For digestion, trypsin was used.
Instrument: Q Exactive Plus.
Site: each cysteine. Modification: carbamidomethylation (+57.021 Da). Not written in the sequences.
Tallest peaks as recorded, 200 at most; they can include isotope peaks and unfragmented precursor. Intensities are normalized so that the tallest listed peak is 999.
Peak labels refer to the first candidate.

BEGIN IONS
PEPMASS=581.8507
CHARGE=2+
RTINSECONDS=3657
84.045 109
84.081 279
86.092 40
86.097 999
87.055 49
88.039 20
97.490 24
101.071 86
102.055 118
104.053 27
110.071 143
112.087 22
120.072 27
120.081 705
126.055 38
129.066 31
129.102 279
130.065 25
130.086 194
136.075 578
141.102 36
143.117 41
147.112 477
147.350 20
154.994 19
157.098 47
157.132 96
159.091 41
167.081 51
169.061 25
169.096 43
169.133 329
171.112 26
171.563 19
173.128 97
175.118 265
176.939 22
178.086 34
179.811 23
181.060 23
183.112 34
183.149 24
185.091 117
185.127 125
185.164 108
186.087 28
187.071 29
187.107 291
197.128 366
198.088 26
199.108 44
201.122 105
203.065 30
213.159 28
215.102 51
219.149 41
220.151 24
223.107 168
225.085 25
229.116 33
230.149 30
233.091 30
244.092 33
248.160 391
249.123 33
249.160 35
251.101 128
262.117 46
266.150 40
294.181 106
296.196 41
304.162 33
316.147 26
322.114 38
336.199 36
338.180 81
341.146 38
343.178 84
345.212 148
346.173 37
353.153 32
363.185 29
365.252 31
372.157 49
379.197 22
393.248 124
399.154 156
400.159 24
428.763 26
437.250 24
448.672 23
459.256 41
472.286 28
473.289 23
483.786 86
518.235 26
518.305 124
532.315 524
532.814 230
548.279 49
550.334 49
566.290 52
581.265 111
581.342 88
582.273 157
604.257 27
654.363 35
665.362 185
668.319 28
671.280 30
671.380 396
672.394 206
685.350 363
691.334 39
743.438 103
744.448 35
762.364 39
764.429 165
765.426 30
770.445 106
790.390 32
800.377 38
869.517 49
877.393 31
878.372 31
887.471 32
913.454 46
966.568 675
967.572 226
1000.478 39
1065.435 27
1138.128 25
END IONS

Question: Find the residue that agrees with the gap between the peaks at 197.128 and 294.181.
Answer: The peaks are 97.053 apart, matching proline (P) with residue mass 97.053.

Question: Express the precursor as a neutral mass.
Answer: In daltons, 1161.687, from (m/z − 1.00728) × 2.

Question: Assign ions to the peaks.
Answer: Imm-Q-NH3 (84.045), Imm-Q (101.071), Imm-R-NH3 (112.087), a2 (169.133), y1 (175.118), b2 (197.128), b3 (294.181), int. PVV (296.196), y6++ (336.199), a4 (365.252), b4 (393.248), y9++ (483.786), y10++ (532.315), y10++ iso1 (532.814), y6 (671.380), y7 (770.445), y8 (869.517), y9 (966.568), y9 iso1 (967.572)

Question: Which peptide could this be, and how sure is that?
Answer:
1) VPPVVPAQTVR (firm, 99%)
Probable second peptide in the scan: YSLDPENPTK/2 at m/z 582.29, with y1 (147.112), y2 (248.160), b2 (251.101), y3 (345.212), y4 (459.256), y6 (685.350), y7 (800.377), y8 (913.454)